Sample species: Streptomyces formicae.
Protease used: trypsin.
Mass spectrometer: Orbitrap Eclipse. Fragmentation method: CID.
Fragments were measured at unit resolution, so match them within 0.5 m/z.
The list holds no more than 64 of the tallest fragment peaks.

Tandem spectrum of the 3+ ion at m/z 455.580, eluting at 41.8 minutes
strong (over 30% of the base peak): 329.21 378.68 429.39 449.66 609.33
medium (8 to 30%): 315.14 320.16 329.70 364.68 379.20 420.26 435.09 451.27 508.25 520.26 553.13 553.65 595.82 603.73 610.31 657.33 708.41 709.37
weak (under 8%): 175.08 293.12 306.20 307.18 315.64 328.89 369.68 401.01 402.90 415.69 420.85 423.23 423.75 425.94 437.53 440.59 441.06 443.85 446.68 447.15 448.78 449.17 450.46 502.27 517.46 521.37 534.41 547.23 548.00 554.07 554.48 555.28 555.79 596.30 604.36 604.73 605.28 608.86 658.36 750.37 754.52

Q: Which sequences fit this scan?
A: [+304.2071]-GGTHVTGFER
Match probability: 0.99

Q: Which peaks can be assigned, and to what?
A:
- 175.08: y1
- 451.27: y3
- 508.25: y4
- 609.33: y5
- 708.41: y6
- 423.23: y7^2
- 520.26: b3
- 657.33: b4
- 329.21: b4^2
- 378.68: b5^2
- 429.39: b6^2
- 595.82: b9^2
- 420.26: b6-H2O^2
- 449.66: precursor-H2O^3
- 521.37: b3 iso1
- 610.31: y5 iso1
- 658.36: b4 iso1
- 709.37: y6 iso1

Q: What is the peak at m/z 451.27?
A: What appears at m/z 451.27 is y3, namely the last 3 residues (FER), charge 1+.

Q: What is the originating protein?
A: DNA topoisomerase (ATP-hydrolyzing) (KY5_5956, A0A291QHL7), residues 336 to 345; the same sequence is also encoded elsewhere (other genes: 1).